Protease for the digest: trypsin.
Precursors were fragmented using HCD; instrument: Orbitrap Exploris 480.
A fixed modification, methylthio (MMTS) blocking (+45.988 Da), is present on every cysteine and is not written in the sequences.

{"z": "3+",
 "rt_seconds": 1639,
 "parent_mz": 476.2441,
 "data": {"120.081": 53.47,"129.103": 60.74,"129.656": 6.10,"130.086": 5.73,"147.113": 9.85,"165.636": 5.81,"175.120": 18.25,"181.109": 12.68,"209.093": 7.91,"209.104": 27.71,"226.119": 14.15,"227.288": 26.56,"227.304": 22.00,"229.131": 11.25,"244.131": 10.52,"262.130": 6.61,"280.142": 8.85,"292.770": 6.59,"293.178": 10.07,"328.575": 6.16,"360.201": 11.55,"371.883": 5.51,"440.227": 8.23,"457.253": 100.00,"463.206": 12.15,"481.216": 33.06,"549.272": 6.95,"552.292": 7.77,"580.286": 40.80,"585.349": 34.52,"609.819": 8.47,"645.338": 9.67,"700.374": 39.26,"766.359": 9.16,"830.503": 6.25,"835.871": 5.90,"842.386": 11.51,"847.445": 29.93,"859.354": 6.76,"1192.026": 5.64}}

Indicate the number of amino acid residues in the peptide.
It has 13 residues.

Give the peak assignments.
- y4, 457.253
- imm F, 120.081
- b6, 580.286
- y6, 700.374
- y5, 585.349
- b5, 481.216
- y7, 847.445
- b2, 209.104
- y1, 175.120
- a2, 181.109
- b5-H2O, 463.206
- y3, 360.201
- b8, 842.386
- y4++, 229.131
- int(DK), 244.131
- y5++, 293.178
- y12++, 645.338
- b3, 280.142
- y11++, 609.819
- y4-NH3, 440.227
- a6, 552.292
- b3-H2O, 262.130

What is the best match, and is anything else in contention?
HAASNVFDKPGQR (secure)

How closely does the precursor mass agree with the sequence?
The theoretical m/z is 476.2444, which gives an error of -0.6 ppm.

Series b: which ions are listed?
b2, b3, b5, b6 and b8.